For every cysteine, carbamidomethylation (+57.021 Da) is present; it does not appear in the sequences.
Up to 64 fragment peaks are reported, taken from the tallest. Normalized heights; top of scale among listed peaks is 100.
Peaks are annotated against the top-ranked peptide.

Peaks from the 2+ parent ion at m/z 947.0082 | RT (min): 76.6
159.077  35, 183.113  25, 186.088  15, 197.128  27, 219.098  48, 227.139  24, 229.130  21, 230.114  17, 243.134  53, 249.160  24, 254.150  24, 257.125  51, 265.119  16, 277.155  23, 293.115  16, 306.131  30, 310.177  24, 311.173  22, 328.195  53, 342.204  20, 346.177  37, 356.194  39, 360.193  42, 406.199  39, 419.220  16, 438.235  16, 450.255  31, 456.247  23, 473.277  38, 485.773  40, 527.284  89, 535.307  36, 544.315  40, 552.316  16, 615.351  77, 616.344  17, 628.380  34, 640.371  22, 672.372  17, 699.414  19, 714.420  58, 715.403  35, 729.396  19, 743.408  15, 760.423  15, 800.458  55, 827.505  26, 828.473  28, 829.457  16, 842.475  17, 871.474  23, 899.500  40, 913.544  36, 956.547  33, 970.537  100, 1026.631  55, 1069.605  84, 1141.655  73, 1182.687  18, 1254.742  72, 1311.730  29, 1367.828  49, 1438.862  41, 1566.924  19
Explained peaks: 219.10 = y2 | 306.13 = y3 | 356.19 = b5 | 552.32 = b7 | 899.50 = b10 | 970.54 = b11 | 1069.61 = b12 | 1182.69 = b13 | 1311.73 = b14 | 186.09 = int. GAG | 257.13 = int. GAGA | 342.20 = int. VLE | 360.19 = int. PVY | 406.20 = int. LEY | 473.28 = int. PVYL | 544.32 = int. PVYLA | 615.35 = int. PVYLAA
Ranking:
1) VGAGAPVYLAAVLEYLSAE - 99%
Modifications: none | Molecular formula: C88H137N19O27 | Monoisotopic mass: 1891.9931 Da | Precursor error: +4.6 ppm | Matched intensity: 33% | Cleavages seen: 9 of 18 | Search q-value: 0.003 | Observed mass: 1892.002 Da

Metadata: Coral skeleton with tissue was lysed in 5% SDS by brushing and tip sonication, then reduced (DTT), alkylated (CAA) and trypsin-digested on micro S-traps; label-free bottom-up LC-MS/MS on an Orbitrap Fusion Lumos. Experimental condition: organism: Colpophyllia natans; material: coral nubbin (tissue with skeleton). enzyme=trypsin. Measured on Orbitrap Fusion Lumos.